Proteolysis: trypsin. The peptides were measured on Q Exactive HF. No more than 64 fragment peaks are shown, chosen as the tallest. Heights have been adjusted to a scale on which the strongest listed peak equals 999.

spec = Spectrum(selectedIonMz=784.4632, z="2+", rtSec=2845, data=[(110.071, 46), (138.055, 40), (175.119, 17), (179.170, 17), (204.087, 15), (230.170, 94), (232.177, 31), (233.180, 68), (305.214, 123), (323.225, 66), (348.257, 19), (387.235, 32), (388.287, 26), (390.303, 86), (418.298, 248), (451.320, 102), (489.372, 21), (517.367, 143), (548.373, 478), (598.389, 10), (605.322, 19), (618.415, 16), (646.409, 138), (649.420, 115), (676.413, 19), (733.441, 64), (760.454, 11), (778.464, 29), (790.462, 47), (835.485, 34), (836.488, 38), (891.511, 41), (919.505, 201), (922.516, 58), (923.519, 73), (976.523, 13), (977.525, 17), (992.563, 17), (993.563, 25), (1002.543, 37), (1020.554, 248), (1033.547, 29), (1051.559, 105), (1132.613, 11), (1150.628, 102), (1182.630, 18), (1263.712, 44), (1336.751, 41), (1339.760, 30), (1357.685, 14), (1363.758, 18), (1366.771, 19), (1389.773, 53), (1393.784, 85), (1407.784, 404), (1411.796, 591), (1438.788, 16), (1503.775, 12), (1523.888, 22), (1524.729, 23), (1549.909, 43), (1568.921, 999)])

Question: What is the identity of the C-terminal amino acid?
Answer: Lysine, written K.

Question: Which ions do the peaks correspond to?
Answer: y1 451.32, y2 548.37, y3 649.42, y4 778.46, y5 835.49, y6 922.52, y7 1051.56, y8 1150.63, b1 418.30, b2 517.37, b3 646.41, b4 733.44, b5 790.46, b6 919.51, b7 1020.55, y4-H2O 760.45, y7-H2O 1033.55, y8-H2O 1132.61, b7-H2O 1002.54, a1 390.30, a2 489.37, a3 618.42, a6 891.51, a7 992.56, cleaved tag 305.21

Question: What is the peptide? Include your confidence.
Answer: [TMTpro]-LVESGETPK[TMTpro]
Certainty: firm, 99%